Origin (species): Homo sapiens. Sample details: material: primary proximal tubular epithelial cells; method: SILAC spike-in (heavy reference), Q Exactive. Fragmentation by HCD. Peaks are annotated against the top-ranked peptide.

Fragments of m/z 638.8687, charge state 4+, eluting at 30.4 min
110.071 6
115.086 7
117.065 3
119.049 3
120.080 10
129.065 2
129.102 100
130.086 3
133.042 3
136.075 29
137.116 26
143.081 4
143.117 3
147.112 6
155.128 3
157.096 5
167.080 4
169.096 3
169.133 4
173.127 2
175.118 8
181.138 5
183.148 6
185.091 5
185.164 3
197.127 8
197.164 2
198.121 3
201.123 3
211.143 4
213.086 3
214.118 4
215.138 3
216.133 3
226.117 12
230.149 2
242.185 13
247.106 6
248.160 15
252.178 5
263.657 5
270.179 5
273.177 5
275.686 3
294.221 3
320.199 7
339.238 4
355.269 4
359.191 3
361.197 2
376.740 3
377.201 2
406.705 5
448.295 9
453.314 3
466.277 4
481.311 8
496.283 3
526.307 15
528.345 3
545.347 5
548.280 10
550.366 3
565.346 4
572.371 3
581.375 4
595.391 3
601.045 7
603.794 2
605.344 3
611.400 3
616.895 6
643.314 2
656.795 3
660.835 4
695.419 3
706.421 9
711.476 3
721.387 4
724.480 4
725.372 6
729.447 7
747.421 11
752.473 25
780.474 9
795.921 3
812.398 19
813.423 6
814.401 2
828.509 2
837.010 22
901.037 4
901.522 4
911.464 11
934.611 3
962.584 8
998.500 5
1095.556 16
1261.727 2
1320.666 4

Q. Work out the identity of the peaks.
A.
175.12,y1+
466.28,y3+
565.35,y4+
725.37,y5+
812.40,y6+
406.71,y6++
911.46,y7+
998.50,y8+
1095.56,y9+
548.28,y9++
1320.67,y11+
660.84,y11++
795.92,y14++
526.31,b4+
263.66,b4++
320.20,b5++
752.47,b6+
376.74,b6++
581.38,b10++
616.90,b11++
729.45,b13++
603.79,y10-NH3++
252.18,b2-H2O+
572.37,b10-H2O++
724.48,a6+
339.24,int(PLK)
481.31,int(PLKAA)
133.04,immonium C(cam)
136.08,immonium Y

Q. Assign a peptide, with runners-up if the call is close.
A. RLQQLLPLKAAPQPSVSC(cam)VYKR (high)

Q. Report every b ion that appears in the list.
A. b4, b5, b6, b10, b11 and b13.

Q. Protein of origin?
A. Vitamin K-dependent gamma-carboxylase (GGCX, P38435), residues 326 to 347.